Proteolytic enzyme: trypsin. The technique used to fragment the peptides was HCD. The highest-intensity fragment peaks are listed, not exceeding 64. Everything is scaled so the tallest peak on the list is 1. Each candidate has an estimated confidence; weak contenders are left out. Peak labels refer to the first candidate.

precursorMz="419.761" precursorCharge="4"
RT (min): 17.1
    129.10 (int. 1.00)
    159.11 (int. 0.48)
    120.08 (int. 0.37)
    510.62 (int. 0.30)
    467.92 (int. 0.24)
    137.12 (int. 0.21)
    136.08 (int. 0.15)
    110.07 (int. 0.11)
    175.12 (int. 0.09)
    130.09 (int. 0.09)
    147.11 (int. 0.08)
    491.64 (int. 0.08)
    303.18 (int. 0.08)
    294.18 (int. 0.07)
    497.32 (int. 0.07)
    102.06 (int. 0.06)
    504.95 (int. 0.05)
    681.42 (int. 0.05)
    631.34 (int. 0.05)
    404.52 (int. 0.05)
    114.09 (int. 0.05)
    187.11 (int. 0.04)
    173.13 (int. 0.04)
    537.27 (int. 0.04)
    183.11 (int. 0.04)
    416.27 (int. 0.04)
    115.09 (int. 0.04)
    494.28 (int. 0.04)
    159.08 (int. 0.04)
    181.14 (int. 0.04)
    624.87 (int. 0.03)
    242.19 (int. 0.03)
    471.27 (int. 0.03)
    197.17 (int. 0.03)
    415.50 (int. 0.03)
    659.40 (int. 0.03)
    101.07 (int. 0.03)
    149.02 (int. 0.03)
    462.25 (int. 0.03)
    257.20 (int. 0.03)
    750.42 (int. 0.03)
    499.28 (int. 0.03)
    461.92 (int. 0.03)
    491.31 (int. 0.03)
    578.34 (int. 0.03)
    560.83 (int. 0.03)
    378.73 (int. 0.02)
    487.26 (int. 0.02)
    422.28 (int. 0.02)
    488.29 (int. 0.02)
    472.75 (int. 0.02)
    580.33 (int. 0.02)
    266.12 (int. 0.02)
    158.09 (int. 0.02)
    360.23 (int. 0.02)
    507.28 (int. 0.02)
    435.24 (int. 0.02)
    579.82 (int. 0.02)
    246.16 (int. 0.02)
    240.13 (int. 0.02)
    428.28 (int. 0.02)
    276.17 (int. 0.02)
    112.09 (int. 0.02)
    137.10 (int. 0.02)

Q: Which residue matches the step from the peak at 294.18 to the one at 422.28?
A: Gap: 128.10 | Match: lysine (K) | Residue mass: 128.09

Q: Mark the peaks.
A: 147.11: y1 +K, 294.18: y2 +F, 422.28: y3 +K, 750.42: y6 +DNV, 560.83: y9²⁺ +KNK, 624.87: y10²⁺ +K, 681.42: y11²⁺ +I, 497.32: y12³⁺ +K, 187.11: b2 +SV, 428.28: b4 +KI, 129.10: y1-H2O, 130.09: y1-NH3, 276.17: y2-H2O, 159.11: a2, 415.50: precursor-NH3⁴⁺, 120.08: imm(F)

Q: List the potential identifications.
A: SVKIKKNKDNVKFK 0.99

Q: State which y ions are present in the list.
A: y1, y2, y3, y6, y9, y10, y11 and y12.